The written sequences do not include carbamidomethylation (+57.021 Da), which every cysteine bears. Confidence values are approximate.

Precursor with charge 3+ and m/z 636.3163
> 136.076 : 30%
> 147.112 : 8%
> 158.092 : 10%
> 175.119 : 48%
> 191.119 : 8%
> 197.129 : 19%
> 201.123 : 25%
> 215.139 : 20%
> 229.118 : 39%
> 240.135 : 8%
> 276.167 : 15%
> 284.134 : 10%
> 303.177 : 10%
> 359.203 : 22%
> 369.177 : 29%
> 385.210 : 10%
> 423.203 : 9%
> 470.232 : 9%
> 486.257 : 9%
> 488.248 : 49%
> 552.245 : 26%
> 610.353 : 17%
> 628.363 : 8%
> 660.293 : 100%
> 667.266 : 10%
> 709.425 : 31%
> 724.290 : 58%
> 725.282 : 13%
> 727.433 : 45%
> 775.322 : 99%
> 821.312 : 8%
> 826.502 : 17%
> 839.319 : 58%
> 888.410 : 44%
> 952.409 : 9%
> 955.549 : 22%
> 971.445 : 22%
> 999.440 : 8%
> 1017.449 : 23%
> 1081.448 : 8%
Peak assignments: y1-NH3 at 158.092 | y1 at 175.119 | int(TV) at 201.123 | int(VE) at 229.118 | y2 at 276.167 | y3-CH4SO at 359.203 | y3 at 423.203 | y4-CH4SO at 488.248 | y4 at 552.245 | b6-H2O at 610.353 | b6 at 628.363 | y6-CH4SO at 660.293 | y5 at 667.266 | b7-H2O at 709.425 | y6 at 724.290 | b7 at 727.433 | y7-CH4SO at 775.322 | y7-H2O at 821.312 | b8 at 826.502 | y7 at 839.319 | y8-CH4SO at 888.410 | y8 at 952.409 | b9 at 955.549 | y9-CH4SO at 1017.449 | y9 at 1081.448
Suggested sequence: IKVEGTVVELDGDEM[Oxidation]TR (confidence 0.99)
Modifications: oxidation on M15
Molecular formula: C79H135N21O31S
Share of listed intensity explained: 79%
Bonds covered: 11 of 16
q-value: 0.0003

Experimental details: The sample analysed here came from Hyphomicrobium sp. MC8b. The sample: strain: MC8b; material: cells; medium: mineral minimal medium; time: exponential phase; genome: PRJEB40967. For digestion, trypsin was used. Acquired on Q Exactive HF.